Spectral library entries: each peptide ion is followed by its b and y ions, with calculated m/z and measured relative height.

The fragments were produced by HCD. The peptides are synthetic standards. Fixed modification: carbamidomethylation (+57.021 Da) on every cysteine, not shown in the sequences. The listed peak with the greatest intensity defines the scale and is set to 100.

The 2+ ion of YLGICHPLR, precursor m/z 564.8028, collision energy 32
[
- 175.119 | 7 <y1>;
- 261.661 | 1 <y4^2+>;
- 277.155 | 19 <b2>;
- 288.203 | 1 <y2>;
- 334.176 | 21 <b3>;
- 341.676 | 10 <y5^2+>;
- 385.256 | 25 <y3>;
- 398.218 | 4 <y6^2+>;
- 426.729 | 34 <y7^2+>;
- 447.260 | 1 <b4>;
- 483.271 | 25 <y8^2+>;
- 522.315 | 18 <y4>;
- 682.345 | 43 <y5>;
- 744.350 | 3 <b6>;
- 795.429 | 8 <y6>;
- 852.451 | 100 <y7>;
- 965.535 | 9 <y8>
]

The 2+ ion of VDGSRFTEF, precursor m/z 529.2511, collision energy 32
[
- 166.086 | 49 <y1>;
- 215.103 | 22 <b2>;
- 272.124 | 1 <b3>;
- 295.129 | 2 <y2>;
- 350.177 | 2 <y5^2+>;
- 543.245 | 1 <y4>;
- 662.326 | 4 <b6>;
- 699.346 | 4 <y5>;
- 763.373 | 13 <b7>;
- 786.378 | 6 <y6>;
- 843.400 | 98 <y7>;
- 892.416 | 32 <b8>;
- 958.427 | 100 <y8>
]

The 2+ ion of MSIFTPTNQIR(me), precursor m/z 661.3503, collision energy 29
[
- 189.135 | 6 <y1>;
- 219.080 | 14 <b2>;
- 302.219 | 3 <y2>;
- 332.164 | 12 <b3>;
- 371.714 | 12 <y6^2+>;
- 422.238 | 3 <y7^2+>;
- 479.232 | 1 <b4>;
- 544.320 | 2 <y4>;
- 645.368 | 5 <y5>;
- 742.421 | 100 <y6>;
- 843.468 | 43 <y7>;
- 990.537 | 50 <y8>;
- 1103.621 | 4 <y9>;
- 1190.653 | 4 <y10>
]

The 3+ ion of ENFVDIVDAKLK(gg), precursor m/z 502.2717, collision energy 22
[
- 244.093 | 8 <b2>;
- 261.156 | 6 <y1>;
- 287.190 | 4 <y4^2+>;
- 344.703 | 14 <y5^2+>;
- 374.240 | 5 <y2>;
- 391.161 | 4 <b3>;
- 394.237 | 31 <y6^2+>;
- 450.779 | 11 <y7^2+>;
- 508.293 | 35 <y8^2+>;
- 557.827 | 17 <y9^2+>;
- 573.372 | 19 <y4>;
- 605.257 | 15 <b5>;
- 631.361 | 19 <y10^2+>;
- 688.399 | 100 <y5>;
- 718.341 | 38 <b6>;
- 787.467 | 35 <y6>;
- 817.409 | 2 <b7>;
- 900.551 | 2 <y7>;
- 1015.578 | 4 <y8>
]

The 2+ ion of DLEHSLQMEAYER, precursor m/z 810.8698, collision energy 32
[
- 175.119 | 20 <y1>;
- 229.118 | 13 <b2>;
- 304.162 | 4 <y2>;
- 358.161 | 3 <b3>;
- 467.225 | 20 <y3>;
- 495.220 | 23 <b4>;
- 538.262 | 22 <y4>;
- 582.252 | 21 <b5>;
- 632.293 | 48 <y10^2+>;
- 667.305 | 16 <y5>;
- 695.336 | 6 <b6>;
- 696.814 | 7 <y11^2+>;
- 753.356 | 6 <y12^2+>;
- 798.345 | 27 <y6>;
- 823.394 | 8 <b7>;
- 926.404 | 40 <y7>;
- 954.435 | 3 <b8>;
- 1039.488 | 49 <y8>;
- 1083.478 | 4 <b9>;
- 1126.520 | 100 <y9>;
- 1154.515 | 3 <b10>;
- 1263.579 | 22 <y10>;
- 1392.621 | 6 <y11>
]

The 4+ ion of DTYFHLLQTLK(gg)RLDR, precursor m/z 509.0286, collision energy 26
[
- 175.119 | 1 <y1>;
- 217.082 | 13 <b2>;
- 457.780 | 2 <y6^2+>;
- 502.967 | 17 <y11^3+>;
- 508.304 | 13 <y7^2+>;
- 551.990 | 27 <y12^3+>;
- 572.333 | 12 <y8^2+>;
- 606.344 | 100 <y13^3+>;
- 628.875 | 6 <y9^2+>;
- 640.027 | 7 <y14^3+>;
- 685.417 | 9 <y10^2+>;
- 753.947 | 8 <y11^2+>;
- 777.357 | 1 <b6>;
- 827.481 | 1 <y12^2+>
]

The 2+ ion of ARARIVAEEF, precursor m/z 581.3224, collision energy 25
[
- 166.086 | 25 <y1>;
- 228.146 | 5 <b2>;
- 295.129 | 9 <y2>;
- 334.222 | 10 <b6^2+>;
- 369.740 | 3 <b7^2+>;
- 434.262 | 61 <b8^2+>;
- 455.284 | 3 <b4>;
- 495.209 | 6 <y4>;
- 498.783 | 100 <b9^2+>;
- 545.804 | 4 <y9^2+>;
- 707.361 | 5 <y6>;
- 934.499 | 19 <y8>
]

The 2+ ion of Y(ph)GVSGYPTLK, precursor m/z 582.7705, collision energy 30
[
- 147.113 | 6 <y1>;
- 260.197 | 7 <y2>;
- 301.058 | 26 <b2>;
- 361.245 | 4 <y3>;
- 400.127 | 9 <b3>;
- 432.745 | 1 <y8^2+>;
- 458.297 | 54 <y4>;
- 487.159 | 6 <b4>;
- 544.180 | 2 <b5>;
- 621.361 | 8 <y5>;
- 678.382 | 35 <y6>;
- 707.244 | 2 <b6>;
- 765.414 | 100 <y7>;
- 864.483 | 7 <y8>;
- 921.504 | 11 <y9>
]

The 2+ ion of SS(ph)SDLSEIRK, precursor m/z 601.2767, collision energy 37
[
- 147.113 | 18 <y1>;
- 255.038 | 1 <b2>;
- 303.214 | 9 <y2>;
- 316.690 | 2 <y5^2+>;
- 373.232 | 6 <y6^2+>;
- 416.298 | 29 <y3>;
- 430.745 | 4 <y7^2+>;
- 474.261 | 2 <y8^2+>;
- 545.341 | 24 <y4>;
- 632.373 | 100 <y5>;
- 745.457 | 44 <y6>;
- 860.484 | 26 <y7>;
- 947.516 | 7 <y8>
]

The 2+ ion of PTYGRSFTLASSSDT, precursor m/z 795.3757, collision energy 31
[
- 120.066 | 17 <y1>;
- 199.108 | 35 <b2>;
- 235.092 | 38 <y2>;
- 322.124 | 20 <y3>;
- 405.201 | 5 <b7^2+>;
- 409.157 | 12 <y4>;
- 455.725 | 29 <b8^2+>;
- 496.189 | 18 <y5>;
- 512.267 | 33 <b9^2+>;
- 547.785 | 46 <b10^2+>;
- 567.226 | 12 <y6>;
- 575.294 | 12 <b5>;
- 591.301 | 29 <b11^2+>;
- 662.326 | 11 <b6>;
- 735.847 | 35 <b14^2+>;
- 809.394 | 19 <b7>;
- 910.442 | 38 <b8>;
- 1023.526 | 67 <b9>;
- 1094.563 | 100 <b10>;
- 1181.595 | 47 <b11>;
- 1228.580 | 12 <y12>;
- 1268.627 | 21 <b12>;
- 1391.644 | 26 <y13>;
- 1470.686 | 6 <b14>;
- 1492.691 | 8 <y14>
]

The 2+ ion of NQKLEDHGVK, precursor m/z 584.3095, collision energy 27
[
- 147.113 | 20 <y1>;
- 243.109 | 75 <b2>;
- 246.181 | 7 <y2>;
- 303.203 | 20 <y3>;
- 371.204 | 12 <b3>;
- 433.212 | 3 <b7^2+>;
- 440.262 | 95 <y4>;
- 461.723 | 21 <b8^2+>;
- 463.259 | 31 <y8^2+>;
- 484.288 | 23 <b4>;
- 511.257 | 27 <b9^2+>;
- 527.288 | 20 <y9^2+>;
- 555.289 | 20 <y5>;
- 613.330 | 11 <b5>;
- 684.331 | 45 <y6>;
- 728.357 | 47 <b6>;
- 797.415 | 100 <y7>;
- 865.416 | 9 <b7>;
- 922.438 | 5 <b8>;
- 925.510 | 93 <y8>;
- 1021.506 | 14 <b9>
]

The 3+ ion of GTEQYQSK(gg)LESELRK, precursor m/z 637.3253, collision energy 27
[
- 147.113 | 3 <y1>;
- 159.076 | 20 <b2>;
- 288.119 | 6 <b3>;
- 303.214 | 3 <y2>;
- 316.690 | 4 <y5^2+>;
- 381.211 | 4 <y6^2+>;
- 416.178 | 6 <b4>;
- 416.298 | 11 <y3>;
- 437.753 | 7 <y7^2+>;
- 545.341 | 6 <y4>;
- 558.822 | 9 <y8^2+>;
- 575.280 | 1 <b9^2+>;
- 602.338 | 36 <y9^2+>;
- 632.373 | 36 <y5>;
- 666.367 | 31 <y10^2+>;
- 707.299 | 2 <b6>;
- 747.899 | 100 <y11^2+>;
- 761.415 | 40 <y6>;
- 811.928 | 53 <y12^2+>;
- 874.499 | 27 <y7>;
- 876.450 | 60 <y13^2+>;
- 1036.469 | 3 <b8>;
- 1116.637 | 3 <y8>;
- 1203.669 | 11 <y9>;
- 1331.728 | 2 <y10>
]